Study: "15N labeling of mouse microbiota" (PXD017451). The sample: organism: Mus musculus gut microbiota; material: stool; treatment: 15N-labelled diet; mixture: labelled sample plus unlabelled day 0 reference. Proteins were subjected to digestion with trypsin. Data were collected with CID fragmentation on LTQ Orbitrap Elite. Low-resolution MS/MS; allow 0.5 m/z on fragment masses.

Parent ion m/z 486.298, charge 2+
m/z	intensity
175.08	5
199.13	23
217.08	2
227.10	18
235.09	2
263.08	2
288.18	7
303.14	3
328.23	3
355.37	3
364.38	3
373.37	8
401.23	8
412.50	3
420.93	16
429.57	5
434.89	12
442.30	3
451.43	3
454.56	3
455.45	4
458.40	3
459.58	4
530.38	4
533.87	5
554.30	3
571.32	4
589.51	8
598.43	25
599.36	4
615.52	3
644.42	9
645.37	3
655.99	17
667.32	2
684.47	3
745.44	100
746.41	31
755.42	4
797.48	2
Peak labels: y1 +R = 175.08; y2 +I = 288.18; y3 +L = 401.23; y4 +E = 530.38; y5 +N = 644.42; y6 +T = 745.44; b2 +LI = 227.10; b3 +T = 328.23; b4 +N = 442.30; b5 +E = 571.32; b6 +L = 684.47; b7 +I = 797.48; y7-H2O++ = 420.93; b5-NH3 = 554.30; b6-NH3 = 667.32; a2 = 199.13; y5 M+1 = 645.37; y6 M+1 = 746.41
Leading candidate: LITNELIR 99%
Modified residues: none
Elemental formula: C43H78N12O13
Explained intensity: 66%
Cleavages seen: 6 of 7
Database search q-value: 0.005
Observed mass: 970.581 Da
Order taken from the database: none